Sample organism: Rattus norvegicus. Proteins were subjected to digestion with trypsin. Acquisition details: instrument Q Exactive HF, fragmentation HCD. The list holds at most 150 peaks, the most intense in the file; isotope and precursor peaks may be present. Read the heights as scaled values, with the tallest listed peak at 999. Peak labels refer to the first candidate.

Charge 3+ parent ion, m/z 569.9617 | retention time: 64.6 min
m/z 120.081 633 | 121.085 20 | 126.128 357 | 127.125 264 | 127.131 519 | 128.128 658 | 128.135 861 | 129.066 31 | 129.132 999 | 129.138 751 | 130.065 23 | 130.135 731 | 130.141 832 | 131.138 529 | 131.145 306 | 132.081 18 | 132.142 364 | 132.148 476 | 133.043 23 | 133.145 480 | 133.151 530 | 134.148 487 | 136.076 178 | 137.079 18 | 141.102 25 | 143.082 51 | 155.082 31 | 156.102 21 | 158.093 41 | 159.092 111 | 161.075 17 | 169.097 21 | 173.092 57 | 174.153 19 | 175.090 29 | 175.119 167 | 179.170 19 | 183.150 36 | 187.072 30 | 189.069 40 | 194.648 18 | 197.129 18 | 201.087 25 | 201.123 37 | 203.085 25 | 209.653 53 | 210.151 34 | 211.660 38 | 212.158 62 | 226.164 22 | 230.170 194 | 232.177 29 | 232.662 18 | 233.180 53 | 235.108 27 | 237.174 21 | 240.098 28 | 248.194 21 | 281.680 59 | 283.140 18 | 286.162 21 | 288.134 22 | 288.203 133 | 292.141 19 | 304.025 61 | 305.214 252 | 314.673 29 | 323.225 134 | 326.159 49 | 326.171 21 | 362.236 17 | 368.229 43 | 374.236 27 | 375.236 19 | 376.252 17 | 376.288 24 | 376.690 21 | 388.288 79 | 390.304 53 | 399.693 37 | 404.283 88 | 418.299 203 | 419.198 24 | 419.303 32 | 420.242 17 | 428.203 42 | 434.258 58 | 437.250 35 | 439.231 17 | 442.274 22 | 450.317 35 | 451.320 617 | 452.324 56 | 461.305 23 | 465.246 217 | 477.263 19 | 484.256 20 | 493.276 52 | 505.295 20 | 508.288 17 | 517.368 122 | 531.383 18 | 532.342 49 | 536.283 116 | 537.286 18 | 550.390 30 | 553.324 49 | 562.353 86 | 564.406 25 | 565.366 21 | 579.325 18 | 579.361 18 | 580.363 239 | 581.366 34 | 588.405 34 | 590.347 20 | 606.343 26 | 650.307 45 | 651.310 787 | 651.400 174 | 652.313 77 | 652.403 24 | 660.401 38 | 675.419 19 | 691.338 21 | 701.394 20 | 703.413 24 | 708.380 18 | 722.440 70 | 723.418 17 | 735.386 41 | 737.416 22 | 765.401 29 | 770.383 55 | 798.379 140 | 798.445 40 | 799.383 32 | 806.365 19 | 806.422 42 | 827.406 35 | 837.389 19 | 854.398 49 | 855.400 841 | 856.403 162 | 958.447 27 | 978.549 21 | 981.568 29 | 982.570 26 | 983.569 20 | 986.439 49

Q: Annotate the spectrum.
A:
y1 +K[+304.2071] 451.320
y1++ 226.164
y2 +E 580.363
y3 +A 651.400
y4 +A 722.440
b1 +[+304.2071]-C[+57.0215] 465.246
b2 +A 536.283
b3 +D 651.310
b4 +F 798.379
b5 +G 855.400
b6 +M 986.439
y2-H2O 562.353
y2-H2O++ 281.680
b5-H2O 837.389
a1 437.250
a2 508.288
a4 770.383
a5 827.406
a6 958.447
AA internal 143.082
GM-CO internal 161.075
AE-CO internal 173.092
MA-CO internal 175.090
AD internal 187.072
GM internal 189.069
AE internal 201.087
MA internal 203.085
immonium F 120.081
immonium C(cam) 133.043
intact tag 305.214
reporter 126.128
reporter 127.125
reporter 127.131
reporter 128.128
reporter 128.135
reporter 129.132
reporter 129.138
reporter 130.135
reporter 130.141
reporter 131.138
reporter 131.145
reporter 132.142
reporter 132.148
reporter 133.145
reporter 133.151
reporter 134.148
immonium F 13C 121.085
y1 13C 452.324
b2 13C 537.286
y2 13C 581.366
b3 13C 652.313
y3 13C 652.403
b4 13C 799.383
b5 13C 856.403

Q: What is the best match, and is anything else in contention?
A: [+304.2071]-C[+57.0215]ADFGMAAEK[+304.2071]
Est. probability: 0.99

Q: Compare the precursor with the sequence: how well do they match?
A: By calculation the m/z is 569.9612, which means an error of +0.9 ppm.

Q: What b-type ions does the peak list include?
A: b1, b2, b3, b4, b5 and b6.